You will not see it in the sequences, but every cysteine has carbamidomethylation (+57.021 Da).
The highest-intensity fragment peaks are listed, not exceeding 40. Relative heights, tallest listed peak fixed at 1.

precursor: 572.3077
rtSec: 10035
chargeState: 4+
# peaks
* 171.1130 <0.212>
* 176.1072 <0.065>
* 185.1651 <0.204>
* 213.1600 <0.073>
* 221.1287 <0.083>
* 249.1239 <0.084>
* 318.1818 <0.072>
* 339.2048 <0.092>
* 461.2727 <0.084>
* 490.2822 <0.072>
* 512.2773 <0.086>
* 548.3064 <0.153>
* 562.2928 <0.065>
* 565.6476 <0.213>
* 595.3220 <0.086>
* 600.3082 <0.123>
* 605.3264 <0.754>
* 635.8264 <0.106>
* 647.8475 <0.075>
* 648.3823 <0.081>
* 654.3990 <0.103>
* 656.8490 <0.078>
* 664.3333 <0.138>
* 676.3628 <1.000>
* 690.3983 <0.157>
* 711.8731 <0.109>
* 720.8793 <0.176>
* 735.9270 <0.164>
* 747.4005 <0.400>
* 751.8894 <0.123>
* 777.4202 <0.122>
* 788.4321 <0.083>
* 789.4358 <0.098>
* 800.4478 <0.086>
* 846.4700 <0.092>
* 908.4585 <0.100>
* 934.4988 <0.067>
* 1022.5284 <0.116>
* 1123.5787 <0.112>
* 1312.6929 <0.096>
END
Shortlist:
- VAFTGSTEVGHLIQVAAGSSNLK, probability 0.99
PTMs: none; Molecular formula: C100H164N28O33; Calculated monoisotopic mass: 2285.2016 Da; Bond coverage: 12 of 22; Protein: Aldehyde dehydrogenase, mitochondrial (Aldh2, P47738); Species: Mus musculus; Order not fixed by the main ion series: V1-A2, G5-T7, E8-L12, S20-K23
Matched peaks: 676.36 -> y_7, 605.33 -> y_6, 747.40 -> y_8, 171.11 -> b_2, 720.88 -> b_14(2+), 548.31 -> y_5, 664.33 -> b_7, 600.31 -> b_12(2+), 711.87 -> b_14-H2O(2+), 1312.69 -> b_13, 846.47 -> y_9, 249.12 -> FT internal, 461.27 -> y_4, 221.13 -> FT-CO internal, 656.85 -> b_13(2+), 647.85 -> b_13-H2O(2+), 318.18 -> b_3, 934.50 -> y_19(2+)

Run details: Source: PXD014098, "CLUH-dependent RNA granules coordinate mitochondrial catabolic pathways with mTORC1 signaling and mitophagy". Species of origin: Mus musculus. Proteins extracted in 4% SDS, acetone precipitated, reduced/alkylated, LysC/trypsin digested, SDB-RPS StageTip desalted; Easy nLC 1000 with 50 cm C18 column, 240 min gradient, Q Exactive Plus DDA top10 HCD; MaxQuant LFQ. The sample: material: primary hepatocytes; genotype: liver-specific Cluh knockout. Digested with trypsin. Fragmentation was done with HCD.